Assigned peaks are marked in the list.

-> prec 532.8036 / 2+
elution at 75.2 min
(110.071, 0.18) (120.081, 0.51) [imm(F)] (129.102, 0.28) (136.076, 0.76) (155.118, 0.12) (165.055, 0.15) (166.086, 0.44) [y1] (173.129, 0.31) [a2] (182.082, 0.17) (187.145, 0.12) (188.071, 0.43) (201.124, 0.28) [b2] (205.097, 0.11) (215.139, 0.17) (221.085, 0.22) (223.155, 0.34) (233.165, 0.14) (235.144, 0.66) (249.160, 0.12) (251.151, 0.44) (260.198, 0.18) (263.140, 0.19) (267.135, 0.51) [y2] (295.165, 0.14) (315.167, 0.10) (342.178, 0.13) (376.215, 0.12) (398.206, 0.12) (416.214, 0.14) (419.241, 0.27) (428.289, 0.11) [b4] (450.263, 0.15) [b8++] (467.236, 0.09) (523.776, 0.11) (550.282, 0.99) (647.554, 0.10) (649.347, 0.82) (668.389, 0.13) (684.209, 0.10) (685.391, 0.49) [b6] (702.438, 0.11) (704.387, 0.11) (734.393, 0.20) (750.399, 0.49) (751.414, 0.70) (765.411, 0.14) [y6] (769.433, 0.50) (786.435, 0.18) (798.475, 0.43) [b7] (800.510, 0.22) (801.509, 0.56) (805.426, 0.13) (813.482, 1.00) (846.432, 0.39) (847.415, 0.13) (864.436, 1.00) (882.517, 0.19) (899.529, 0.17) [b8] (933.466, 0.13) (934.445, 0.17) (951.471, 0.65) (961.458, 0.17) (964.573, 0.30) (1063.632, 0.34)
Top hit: ISVKQEITF
Confidence: confident, 99%
Lower-ranked matches: none in contention
PTMs: none; Chemical formula: C49H81N11O15; Calculated monoisotopic mass: 1063.5914 Da; Precursor error: +1.2 ppm; Explained intensity: 18%; Organism: Homo sapiens

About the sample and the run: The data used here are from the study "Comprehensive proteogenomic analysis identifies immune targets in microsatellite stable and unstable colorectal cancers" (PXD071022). Biological source: Homo sapiens. Experimental condition: material: primary tumor tissue (colon); clinical group: colorectal adenocarcinoma; extract: HLA class I peptides (W6/32 immunoprecipitation). Digestion: none; peptides measured without protease treatment. Mass spectrometer: Orbitrap Ascend.